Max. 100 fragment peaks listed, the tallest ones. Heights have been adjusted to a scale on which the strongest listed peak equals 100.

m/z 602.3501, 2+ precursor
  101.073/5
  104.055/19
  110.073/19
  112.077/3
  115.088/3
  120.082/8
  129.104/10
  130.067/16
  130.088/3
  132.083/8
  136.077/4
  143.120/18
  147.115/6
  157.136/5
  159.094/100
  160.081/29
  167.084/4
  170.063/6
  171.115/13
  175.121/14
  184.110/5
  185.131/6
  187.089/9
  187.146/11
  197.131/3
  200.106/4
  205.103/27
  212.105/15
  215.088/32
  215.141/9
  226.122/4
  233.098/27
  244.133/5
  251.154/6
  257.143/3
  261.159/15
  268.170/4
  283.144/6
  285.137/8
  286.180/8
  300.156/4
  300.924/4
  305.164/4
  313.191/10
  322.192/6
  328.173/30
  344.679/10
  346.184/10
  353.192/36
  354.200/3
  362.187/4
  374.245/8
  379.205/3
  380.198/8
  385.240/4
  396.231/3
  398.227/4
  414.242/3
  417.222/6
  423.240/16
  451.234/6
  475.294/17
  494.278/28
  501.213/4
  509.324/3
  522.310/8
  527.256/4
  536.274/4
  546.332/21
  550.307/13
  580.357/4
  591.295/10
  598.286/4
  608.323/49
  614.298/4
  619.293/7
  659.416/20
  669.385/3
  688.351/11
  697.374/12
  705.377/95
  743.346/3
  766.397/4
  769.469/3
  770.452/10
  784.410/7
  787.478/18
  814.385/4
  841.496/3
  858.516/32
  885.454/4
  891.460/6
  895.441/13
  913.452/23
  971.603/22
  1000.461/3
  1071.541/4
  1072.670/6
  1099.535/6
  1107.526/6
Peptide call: MTLAQLATLNK
Estimated confidence: 99%
Elemental formula: C52H94N14O16S | Calculated monoisotopic mass: 1202.6693 Da | Intensity explained: 32% | Backbone bonds with an ion: 9 of 10 | Source protein: Peptidoglycan hydrolase (C122C_0665, A0ABM9V161) | Organism: Leuconostoc gasicomitatum
Annotation: 858.516 = y8, 215.088 = b2-H2O, 328.173 = b3-H2O, 233.098 = b2, 205.103 = a2, 971.603 = y9, 546.332 = y5, 659.416 = y6, 104.055 = imm M, 787.478 = y7, 475.294 = y4, 261.159 = y2, 346.184 = b3, 129.104 = y1-H2O, 770.452 = y7-NH3, 313.191 = int LAQ, 374.245 = y3, 286.180 = int TLA, 147.115 = y1, 417.222 = b4, 101.073 = imm Q, 244.133 = y2-NH3, 385.240 = y7-H2O(2+), 268.170 = int TLA-H2O, 130.088 = y1-NH3, 414.242 = int TLAQ, 841.496 = y8-NH3, 769.469 = y7-H2O
Probable second peptide in the scan: VAELHFSEWPNATFR [z=3] - 171.115 = b2, 175.121 = y1, 322.192 = y2, 423.240 = y3, 494.278 = y4, 550.307 = b5, 608.323 = y5, 697.374 = b6, 705.377 = y6, 784.410 = b7, 891.460 = y7, 913.452 = b8, 1099.535 = b9

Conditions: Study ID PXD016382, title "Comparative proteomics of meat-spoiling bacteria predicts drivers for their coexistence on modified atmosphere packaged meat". Experimental condition: material: bacterial cells; medium: meat simulation medium; time: exponential growth phase. Peptides were generated by digestion with trypsin. Fragmentation was carried out by HCD, with Q Exactive HF-X as the instrument.